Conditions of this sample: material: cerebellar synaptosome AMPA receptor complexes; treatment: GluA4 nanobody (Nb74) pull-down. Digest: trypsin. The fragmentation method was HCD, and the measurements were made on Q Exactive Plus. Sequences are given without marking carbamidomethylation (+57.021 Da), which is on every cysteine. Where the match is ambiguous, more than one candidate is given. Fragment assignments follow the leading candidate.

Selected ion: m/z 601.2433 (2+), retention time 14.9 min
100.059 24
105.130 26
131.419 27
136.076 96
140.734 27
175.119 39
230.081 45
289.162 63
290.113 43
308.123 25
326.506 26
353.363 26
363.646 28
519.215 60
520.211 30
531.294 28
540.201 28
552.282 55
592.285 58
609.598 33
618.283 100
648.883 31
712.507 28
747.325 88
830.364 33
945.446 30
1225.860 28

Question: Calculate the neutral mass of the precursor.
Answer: Multiplying (m/z − 1.00728) by 2 gives a neutral mass of 1200.472 Da.

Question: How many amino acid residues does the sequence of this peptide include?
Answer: Residues: 10.

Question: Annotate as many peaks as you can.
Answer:
136.076 imm Y
175.119 y1
289.162 y2
290.113 b3-H2O
308.123 b3
519.215 y4
520.211 y8-H2O++
618.283 y5
747.325 y6
830.364 y7-CH4SO

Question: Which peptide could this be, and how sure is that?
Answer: GSYM[Oxidation]EVDDNR [confident]

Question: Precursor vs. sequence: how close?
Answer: Calculated m/z: 601.2431; error: +0.3 ppm.